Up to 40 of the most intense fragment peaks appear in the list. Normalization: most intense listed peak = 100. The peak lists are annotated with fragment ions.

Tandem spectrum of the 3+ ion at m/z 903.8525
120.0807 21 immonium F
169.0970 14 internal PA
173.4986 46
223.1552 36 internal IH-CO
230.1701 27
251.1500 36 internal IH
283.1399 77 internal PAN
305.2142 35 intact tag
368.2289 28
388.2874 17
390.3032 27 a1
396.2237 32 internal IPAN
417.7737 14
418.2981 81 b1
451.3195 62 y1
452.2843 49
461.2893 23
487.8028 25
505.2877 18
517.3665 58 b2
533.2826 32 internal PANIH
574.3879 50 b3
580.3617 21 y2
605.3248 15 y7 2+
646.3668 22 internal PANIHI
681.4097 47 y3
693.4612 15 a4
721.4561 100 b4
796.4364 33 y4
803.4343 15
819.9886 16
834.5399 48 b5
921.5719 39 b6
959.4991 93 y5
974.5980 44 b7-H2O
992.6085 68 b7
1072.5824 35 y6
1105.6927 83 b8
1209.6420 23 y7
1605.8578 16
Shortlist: {"[TMTpro]-LVGFISAIPANIHIYDTEK[TMTpro]": 0.99}
Elemental formula: C114[13C]14H203N25[15N]4O34
Share of listed intensity explained: 81%
Bond coverage: 15 of 18
Protein match: Glycylpeptide N-tetradecanoyltransferase 1 (Nmt1, Q8K1Q0)
Position in protein: 222-240
Organism: Rattus norvegicus
Order taken from the database: P9-I12

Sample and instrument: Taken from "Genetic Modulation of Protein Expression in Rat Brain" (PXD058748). The sample was sourced from Rattus norvegicus. Experimental condition: material: whole brain. Protein digestion was performed with trypsin. The mass spectrometer used was Orbitrap Fusion, with HCD as the fragmentation method.